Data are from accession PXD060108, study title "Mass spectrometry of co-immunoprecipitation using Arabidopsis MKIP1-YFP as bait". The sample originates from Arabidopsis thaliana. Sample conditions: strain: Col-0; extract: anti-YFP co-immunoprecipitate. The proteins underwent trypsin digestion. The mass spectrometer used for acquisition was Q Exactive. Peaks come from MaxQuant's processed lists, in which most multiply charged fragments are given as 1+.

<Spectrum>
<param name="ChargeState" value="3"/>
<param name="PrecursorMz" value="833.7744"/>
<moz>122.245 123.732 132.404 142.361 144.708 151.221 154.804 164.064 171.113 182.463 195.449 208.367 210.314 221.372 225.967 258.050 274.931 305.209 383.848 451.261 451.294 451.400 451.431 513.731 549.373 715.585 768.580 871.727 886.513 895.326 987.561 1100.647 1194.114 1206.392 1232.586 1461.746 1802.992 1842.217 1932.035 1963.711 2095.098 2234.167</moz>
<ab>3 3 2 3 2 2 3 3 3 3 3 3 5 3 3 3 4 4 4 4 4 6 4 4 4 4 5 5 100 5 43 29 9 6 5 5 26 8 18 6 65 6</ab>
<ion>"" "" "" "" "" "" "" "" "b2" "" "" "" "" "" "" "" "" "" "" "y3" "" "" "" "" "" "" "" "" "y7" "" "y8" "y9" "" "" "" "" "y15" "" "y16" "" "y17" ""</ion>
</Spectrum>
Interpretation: LGSFYEFFSLAHLTPPLQYIR - strong, 90%
Mods: none
Intensity explained: 67%
Backbone bonds with an ion: 8 of 20
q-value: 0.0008
Observed mass: 2498.301 Da